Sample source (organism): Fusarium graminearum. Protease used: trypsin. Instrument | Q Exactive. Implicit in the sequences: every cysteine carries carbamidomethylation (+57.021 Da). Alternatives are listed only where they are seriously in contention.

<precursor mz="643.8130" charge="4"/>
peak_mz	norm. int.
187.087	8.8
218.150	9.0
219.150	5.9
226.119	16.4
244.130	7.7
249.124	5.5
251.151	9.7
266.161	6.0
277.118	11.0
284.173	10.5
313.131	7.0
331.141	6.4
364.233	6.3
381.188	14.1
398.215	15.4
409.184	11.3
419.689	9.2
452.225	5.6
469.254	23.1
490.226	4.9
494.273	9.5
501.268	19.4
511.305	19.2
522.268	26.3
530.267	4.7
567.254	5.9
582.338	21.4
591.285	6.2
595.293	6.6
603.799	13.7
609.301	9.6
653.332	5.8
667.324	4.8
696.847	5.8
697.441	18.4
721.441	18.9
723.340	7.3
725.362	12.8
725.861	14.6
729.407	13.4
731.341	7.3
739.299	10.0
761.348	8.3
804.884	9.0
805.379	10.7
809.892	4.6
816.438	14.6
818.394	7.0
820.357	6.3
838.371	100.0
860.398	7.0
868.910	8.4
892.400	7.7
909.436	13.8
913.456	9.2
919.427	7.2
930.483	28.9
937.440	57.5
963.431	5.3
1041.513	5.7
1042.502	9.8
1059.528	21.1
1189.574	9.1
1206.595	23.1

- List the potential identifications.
  VGDHLSGGDVWGSVFENSFLANHK
Conf.: confident, 99%

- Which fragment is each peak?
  {"a3": 244.130, "internal FE-CO": 249.124, "internal HL": 251.151, "y2-H2O": 266.161, "internal FE": 277.118, "y2": 284.173, "internal WGS-H2O": 313.131, "internal WGS": 331.141, "y3-NH3": 381.188, "y3": 398.215, "b4": 409.184, "b9²⁺": 419.689, "y4-NH3": 452.225, "y4": 469.254, "a5": 494.273, "b5": 522.268, "y9²⁺": 530.267, "y5": 582.338, "b6-H2O": 591.285, "y10-NH3²⁺": 595.293, "y10²⁺": 603.799, "b6": 609.301, "y11²⁺": 653.332, "y12²⁺": 696.847, "b8": 723.340, "y13²⁺": 725.362, "y13²⁺ M+1": 725.861, "y6": 729.407, "y14-NH3²⁺": 809.892, "y7": 816.438, "y14²⁺": 818.394, "b9-H2O": 820.357, "b9": 838.371, "y8-NH3": 913.456, "b10-H2O": 919.427, "y8": 930.483, "b10": 937.440, "y9-H2O": 1041.513, "y9-NH3": 1042.502, "y9": 1059.528, "y10-NH3": 1189.574, "y10": 1206.595}

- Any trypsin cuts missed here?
  Missed sites: 0.

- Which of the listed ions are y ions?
  y2, y3, y4, y5, y6, y7, y8, y9, y10, y11, y12, y13 and y14.

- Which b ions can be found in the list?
  b4, b5, b6, b8, b9 and b10.